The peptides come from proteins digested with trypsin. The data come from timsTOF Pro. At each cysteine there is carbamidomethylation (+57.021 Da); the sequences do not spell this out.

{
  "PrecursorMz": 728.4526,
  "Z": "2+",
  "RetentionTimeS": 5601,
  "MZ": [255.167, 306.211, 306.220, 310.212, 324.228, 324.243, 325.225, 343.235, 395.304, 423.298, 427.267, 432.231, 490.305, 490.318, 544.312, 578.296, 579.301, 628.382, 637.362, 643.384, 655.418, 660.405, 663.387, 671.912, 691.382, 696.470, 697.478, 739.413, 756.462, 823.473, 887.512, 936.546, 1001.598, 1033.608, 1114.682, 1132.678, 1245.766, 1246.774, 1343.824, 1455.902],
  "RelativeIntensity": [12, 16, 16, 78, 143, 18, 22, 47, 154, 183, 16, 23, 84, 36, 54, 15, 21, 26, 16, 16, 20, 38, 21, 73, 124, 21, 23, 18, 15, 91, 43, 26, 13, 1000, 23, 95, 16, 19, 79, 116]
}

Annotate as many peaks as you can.
y3 +PVK: 343.24
y4 +F: 490.31
y6 +GI: 660.41
y7 +Y: 823.47
y9 +PI: 1033.61
y10 +V: 1132.68
y11 +L: 1245.77
y12 2+ +P: 671.91
b3 +LPL: 324.23
b4 +V: 423.30
y3-H2O: 325.23
y6-NH3: 643.38
b3-H2O: 306.22
a4: 395.30
parent: 1455.90
internal PLV: 310.21
internal PIYGI: 544.31
internal PIYGIF: 691.38
y11 iso1: 1246.77

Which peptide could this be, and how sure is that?
1. LPLVPIYGIFPVK	0.99

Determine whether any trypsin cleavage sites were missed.
There are none.

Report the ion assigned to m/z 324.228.
m/z 324.228 represents b3, namely the first 3 residues (LPL), charge 1+.

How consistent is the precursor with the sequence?
Since the calculated m/z is 728.4523, the error works out to +0.4 ppm.